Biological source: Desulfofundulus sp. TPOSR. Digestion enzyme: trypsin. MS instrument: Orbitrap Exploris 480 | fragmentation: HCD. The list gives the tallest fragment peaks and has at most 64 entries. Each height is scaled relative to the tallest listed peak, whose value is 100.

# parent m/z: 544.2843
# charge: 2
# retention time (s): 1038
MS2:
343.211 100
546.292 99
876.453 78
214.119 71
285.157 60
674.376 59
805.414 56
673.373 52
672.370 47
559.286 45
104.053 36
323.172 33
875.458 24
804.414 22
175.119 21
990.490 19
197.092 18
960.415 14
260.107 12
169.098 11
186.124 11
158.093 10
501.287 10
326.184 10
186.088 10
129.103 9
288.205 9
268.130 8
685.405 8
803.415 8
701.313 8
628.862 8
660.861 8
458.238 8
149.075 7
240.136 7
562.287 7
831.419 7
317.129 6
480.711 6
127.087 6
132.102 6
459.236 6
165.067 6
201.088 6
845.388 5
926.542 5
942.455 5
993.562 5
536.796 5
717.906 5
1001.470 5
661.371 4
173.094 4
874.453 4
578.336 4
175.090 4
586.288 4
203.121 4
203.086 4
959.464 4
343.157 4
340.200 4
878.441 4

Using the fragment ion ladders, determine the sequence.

The precursor at m/z 544.2843 with charge 2+ has a neutral mass of 1086.554 Da.

y series, reading in from the C-terminus, initial value water plus a proton (19.018):
y1 175.119: +156.101 = R
y3 343.211: +168.092 = a gap that could be A + P
y4 458.238: +115.027 = D
y5 559.286: +101.048 = T
y6 672.370: +113.084 = L/I
y7 803.415: +131.045 = M
y8 874.453: +71.038 = A
Going from the last y ion to the whole peptide (MH+): 213.11 = a gap that could be G + R, or N + V

The b series is read from the N-terminus and starts from a proton (1.007):
b2 214.119: +213.112 = a gap that could be G + R, or N + V
b3 285.157: +71.038 = A

Together the steps give (213.112 Da)AMLTD(168.092 Da)R, with each open stretch written as its mass. I and L are not distinguished.

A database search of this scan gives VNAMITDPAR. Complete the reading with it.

- VN: calculated 213.111, observed 213.112
- PA: calculated 168.090, observed 168.092
The peptide's calculated mass is 1086.549 Da.

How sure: firm
Ions assigned:
343.211	y3
214.119	b2
285.157	b3
672.370	y6
559.286	y5
104.053	imm. M
175.119	y1
197.092	b2-NH3
186.124	a2
158.093	y1-NH3
326.184	y3-NH3
268.130	b3-NH3
803.415	y7
458.238	y4
317.129	int NAM
874.453	y8